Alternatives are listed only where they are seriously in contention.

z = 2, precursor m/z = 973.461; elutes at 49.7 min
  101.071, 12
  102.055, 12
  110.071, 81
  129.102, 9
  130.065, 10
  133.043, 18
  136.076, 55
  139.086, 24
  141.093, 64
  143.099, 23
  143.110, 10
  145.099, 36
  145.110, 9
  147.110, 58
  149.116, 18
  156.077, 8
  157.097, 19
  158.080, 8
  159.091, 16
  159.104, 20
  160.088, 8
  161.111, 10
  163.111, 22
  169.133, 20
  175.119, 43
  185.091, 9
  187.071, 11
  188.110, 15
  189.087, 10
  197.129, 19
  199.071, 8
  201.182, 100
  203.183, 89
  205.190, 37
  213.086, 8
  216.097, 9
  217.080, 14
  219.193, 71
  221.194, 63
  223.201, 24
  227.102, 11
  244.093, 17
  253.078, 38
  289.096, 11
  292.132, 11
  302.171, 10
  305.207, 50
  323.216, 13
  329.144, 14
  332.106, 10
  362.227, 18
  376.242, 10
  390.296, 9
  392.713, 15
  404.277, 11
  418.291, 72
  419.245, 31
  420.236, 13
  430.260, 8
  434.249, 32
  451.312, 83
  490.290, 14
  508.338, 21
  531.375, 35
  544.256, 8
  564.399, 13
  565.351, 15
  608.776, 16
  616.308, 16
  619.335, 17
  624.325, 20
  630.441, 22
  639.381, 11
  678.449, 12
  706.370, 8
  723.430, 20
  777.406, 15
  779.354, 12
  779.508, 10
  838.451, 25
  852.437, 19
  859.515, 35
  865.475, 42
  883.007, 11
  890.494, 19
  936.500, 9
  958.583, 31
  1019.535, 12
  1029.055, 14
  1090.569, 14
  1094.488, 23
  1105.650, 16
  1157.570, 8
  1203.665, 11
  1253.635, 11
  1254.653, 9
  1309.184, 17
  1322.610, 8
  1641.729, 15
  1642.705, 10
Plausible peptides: {"[+304.2054]-GFDLDWEYPGATDR": 0.55, "other": 0.45}
Marked peaks:
  102.055 E immonium
  136.076 Y immonium
  159.091 W immonium
  175.119 y1
  616.308 y6
  624.325 b3
  779.354 y7
  852.437 b5
  1094.488 y9
  1322.610 y11

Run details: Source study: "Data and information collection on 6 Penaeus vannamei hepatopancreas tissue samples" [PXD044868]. This one is from Penaeus vannamei. Experimental condition: material: hepatopancreas; treatment: white spot syndrome virus infection; time: 12 h post infection. Protein cleavage by trypsin. Measurements were performed with Q Exactive HF as the instrument.